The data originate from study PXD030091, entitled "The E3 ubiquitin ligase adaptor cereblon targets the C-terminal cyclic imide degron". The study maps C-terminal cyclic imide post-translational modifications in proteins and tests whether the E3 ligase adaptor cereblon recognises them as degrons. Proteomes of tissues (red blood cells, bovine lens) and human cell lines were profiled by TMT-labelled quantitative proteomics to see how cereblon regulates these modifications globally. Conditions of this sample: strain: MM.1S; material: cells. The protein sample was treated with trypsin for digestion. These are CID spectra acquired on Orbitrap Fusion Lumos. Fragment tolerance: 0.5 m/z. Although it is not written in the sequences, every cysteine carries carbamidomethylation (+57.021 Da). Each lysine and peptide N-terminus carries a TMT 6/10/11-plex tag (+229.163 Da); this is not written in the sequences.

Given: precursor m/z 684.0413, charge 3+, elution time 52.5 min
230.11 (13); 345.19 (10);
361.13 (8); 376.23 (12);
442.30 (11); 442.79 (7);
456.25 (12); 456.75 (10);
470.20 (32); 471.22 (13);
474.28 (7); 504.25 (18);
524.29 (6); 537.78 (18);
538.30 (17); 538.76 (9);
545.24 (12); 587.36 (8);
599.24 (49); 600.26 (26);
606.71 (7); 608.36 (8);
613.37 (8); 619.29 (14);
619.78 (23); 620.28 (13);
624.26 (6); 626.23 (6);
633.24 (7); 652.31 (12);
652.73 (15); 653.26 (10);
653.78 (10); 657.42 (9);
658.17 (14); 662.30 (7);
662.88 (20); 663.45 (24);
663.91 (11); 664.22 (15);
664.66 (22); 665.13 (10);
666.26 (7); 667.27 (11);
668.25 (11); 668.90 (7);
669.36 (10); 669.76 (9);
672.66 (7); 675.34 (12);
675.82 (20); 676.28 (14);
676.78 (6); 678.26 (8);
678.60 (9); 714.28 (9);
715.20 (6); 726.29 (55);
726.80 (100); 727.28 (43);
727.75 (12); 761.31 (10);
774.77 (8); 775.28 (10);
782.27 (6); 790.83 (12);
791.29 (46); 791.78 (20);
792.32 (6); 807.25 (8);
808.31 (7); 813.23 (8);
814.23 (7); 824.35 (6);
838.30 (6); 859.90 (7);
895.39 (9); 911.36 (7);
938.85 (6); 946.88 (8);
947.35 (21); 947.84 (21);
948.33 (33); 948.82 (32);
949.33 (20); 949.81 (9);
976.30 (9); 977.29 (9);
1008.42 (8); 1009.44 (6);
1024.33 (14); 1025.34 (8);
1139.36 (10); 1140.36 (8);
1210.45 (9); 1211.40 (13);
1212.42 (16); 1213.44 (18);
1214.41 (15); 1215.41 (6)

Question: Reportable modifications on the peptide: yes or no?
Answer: No.

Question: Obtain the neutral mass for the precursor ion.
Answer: A neutral mass of 2049.102 Da follows from (m/z − 1.00728) × 3.

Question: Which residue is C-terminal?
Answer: R, arginine.

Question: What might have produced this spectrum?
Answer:
#1 KGPGLYYVDEHGTR | 0.99

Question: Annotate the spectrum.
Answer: y4 (470.20) | y4 M+1 (471.22) | b1 (587.36) | y5 (599.24) | y5 M+1 (600.26) | b7^2 (619.29) | b8^2 (668.90) | precursor-H2O^3 (678.26) | y6 (714.28) | b9^2 (726.80) | b10^2 (791.29) | y7 (813.23) | b13^2 (938.85) | y8 (976.30) | y9 (1139.36) | y9 M+1 (1140.36)

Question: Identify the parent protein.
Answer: Proteasome subunit beta type-8 (PSMB8, P28062, Homo sapiens), residues 179 to 192.

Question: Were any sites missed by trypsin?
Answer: The missed-cleavage count is 1, with no cut after K1.

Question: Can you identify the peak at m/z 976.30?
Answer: The m/z 976.30 peak is y8, meaning the last 8 residues (YVDEHGTR), charge 1+.